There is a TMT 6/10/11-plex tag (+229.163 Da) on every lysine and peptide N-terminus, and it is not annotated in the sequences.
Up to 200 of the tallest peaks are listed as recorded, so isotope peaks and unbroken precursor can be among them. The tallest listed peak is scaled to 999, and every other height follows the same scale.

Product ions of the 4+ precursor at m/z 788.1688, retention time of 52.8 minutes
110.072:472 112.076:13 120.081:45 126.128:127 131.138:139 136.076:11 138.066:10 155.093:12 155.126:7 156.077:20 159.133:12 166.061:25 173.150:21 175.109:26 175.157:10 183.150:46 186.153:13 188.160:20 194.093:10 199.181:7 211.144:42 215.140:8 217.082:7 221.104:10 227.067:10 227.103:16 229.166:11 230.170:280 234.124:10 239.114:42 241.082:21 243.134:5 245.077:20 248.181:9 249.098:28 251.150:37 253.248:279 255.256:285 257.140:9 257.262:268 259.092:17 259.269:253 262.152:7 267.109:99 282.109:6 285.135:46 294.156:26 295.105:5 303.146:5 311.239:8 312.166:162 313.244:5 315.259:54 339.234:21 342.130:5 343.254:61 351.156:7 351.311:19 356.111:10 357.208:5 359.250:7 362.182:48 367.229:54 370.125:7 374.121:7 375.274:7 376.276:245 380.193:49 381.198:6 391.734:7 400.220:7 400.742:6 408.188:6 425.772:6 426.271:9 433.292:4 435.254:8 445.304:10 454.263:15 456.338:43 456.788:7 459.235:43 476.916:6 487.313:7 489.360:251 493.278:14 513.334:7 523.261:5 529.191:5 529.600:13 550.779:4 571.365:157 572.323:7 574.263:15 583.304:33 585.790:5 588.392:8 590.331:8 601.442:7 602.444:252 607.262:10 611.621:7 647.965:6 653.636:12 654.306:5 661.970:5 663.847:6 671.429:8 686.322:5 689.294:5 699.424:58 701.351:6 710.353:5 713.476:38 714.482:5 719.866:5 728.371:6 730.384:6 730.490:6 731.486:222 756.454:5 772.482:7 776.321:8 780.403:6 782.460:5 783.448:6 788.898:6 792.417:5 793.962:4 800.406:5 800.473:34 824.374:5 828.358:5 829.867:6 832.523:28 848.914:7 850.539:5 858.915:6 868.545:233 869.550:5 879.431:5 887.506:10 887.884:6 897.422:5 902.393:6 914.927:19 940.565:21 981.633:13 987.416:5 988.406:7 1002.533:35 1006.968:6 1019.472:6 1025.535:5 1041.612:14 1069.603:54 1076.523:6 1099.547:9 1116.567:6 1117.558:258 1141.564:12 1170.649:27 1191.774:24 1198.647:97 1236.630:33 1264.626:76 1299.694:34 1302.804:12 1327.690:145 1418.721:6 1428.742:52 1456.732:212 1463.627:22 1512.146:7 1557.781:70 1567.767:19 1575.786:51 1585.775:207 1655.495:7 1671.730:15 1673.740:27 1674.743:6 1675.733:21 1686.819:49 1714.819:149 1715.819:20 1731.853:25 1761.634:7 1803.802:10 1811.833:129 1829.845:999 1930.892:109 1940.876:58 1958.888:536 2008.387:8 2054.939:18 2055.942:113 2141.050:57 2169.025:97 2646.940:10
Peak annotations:
110.072,H immonium
126.128,tag reporter
131.138,tag reporter
183.150,internal PL-CO
211.144,internal PL
215.140,internal EI-CO
217.082,internal SE
227.067,internal ED-H2O
227.103,internal EP
230.170,intact tag
239.114,internal HE-CO
241.082,internal EE-H2O
243.134,internal EI
245.077,internal ED
249.098,internal HE-H2O
251.150,internal IH
259.092,internal EE
267.109,internal HE
339.234,a1
342.130,internal DEP
356.111,internal EED-H2O
357.208,b5 3+
359.250,y1-NH3
362.182,internal IHE-H2O
367.229,b1
374.121,internal EED
376.276,y1
380.193,internal IHE
381.198,internal IHE iso1
400.220,b6 3+
425.772,y5-H2O 2+
426.271,a2
454.263,b2
489.360,y2
493.278,internal LIHE
583.304,b3
590.331,internal PLIHE
602.444,y3
653.636,b12 3+
713.476,y4-H2O
714.482,y4-H2O iso1
719.866,b8-H2O 2+
731.486,y4
848.914,b10-H2O 2+
850.539,y5-H2O
868.545,y5
869.550,y5 iso1
940.565,b4
981.633,y6
1019.472,b13-H2O 2+
1041.612,a5
1069.603,b5
1141.564,b15 2+
1170.649,a6
1191.774,y8
1198.647,b6
1299.694,a7
1302.804,y9-H2O
1327.690,b7
1428.742,a8
1456.732,b8
1557.781,a9
1567.767,b9-H2O
1585.775,b9
1686.819,a10
1714.819,b10
1715.819,b10 iso1
1811.833,b11-H2O
1829.845,b11
1930.892,a12
1940.876,b12-H2O
1958.888,b12
2055.942,b13
2169.025,b14
Best match: HSEKEEEEEEDEPLIHEIIK
Est. probability: 99%
Chemical formula: C129[13C]12H224N29[15N]3O48
Error: +2.4 ppm
Explained intensity: 66%
Bond coverage: 19 of 19
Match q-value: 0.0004
Protein match: Cupin type-1 domain-containing protein (KIW84_061704, A0A9D4W4Y0)
Residues: 330-349

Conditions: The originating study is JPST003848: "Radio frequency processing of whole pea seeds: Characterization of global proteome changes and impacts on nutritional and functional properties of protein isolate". Sample origin: Lathyrus oleraceus subsp. oleraceus. Experimental condition: material: seed protein isolate. The proteins had been digested by trypsin. The measurements were made on Q Exactive.